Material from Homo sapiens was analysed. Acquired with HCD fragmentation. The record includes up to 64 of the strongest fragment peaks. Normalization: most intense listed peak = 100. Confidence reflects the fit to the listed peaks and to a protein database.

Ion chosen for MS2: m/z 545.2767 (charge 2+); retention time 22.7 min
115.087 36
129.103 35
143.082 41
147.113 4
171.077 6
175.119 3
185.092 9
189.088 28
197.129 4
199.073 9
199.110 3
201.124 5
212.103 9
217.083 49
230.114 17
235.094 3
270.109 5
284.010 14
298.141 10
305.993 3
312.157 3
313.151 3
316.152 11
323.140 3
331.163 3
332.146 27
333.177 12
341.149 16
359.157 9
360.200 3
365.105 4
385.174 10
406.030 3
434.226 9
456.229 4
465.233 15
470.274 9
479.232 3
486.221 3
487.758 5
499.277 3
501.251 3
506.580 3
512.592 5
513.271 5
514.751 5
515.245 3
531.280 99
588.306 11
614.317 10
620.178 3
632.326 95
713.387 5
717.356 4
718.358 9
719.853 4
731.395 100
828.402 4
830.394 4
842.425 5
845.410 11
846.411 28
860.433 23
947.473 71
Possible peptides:
* AASEVTPTGEK: confident, 99%
Modified residues: none
Share of listed intensity explained: 76%
Bonds covered: 8 of 10
Protein match: Homer protein homolog 3 (HOMER3, Q9NSC5)
Location: 238-248
Organism: Homo sapiens
Neutral mass: 1088.539 Da
Order taken from the database: G9-E10
What each peak is: 115.09 is a2; 129.10 is y1-H2O; 143.08 is b2; 147.11 is y1; 189.09 is internal SE-CO; 199.07 is internal SE-H2O; 199.11 is internal TP; 201.12 is internal VT; 212.10 is b3-H2O; 217.08 is internal SE; 230.11 is b3; 316.15 is y3-NH3; 331.16 is a4; 333.18 is y3; 341.15 is b4-H2O; 359.16 is b4; 385.17 is internal PTGE; 434.23 is y4; 465.23 is y9-H2O 2+; 513.27 is y5-H2O; 531.28 is y5; 614.32 is y6-H2O; 632.33 is y6; 713.39 is y7-H2O; 731.40 is y7; 842.43 is y8-H2O; 860.43 is y8; 947.47 is y9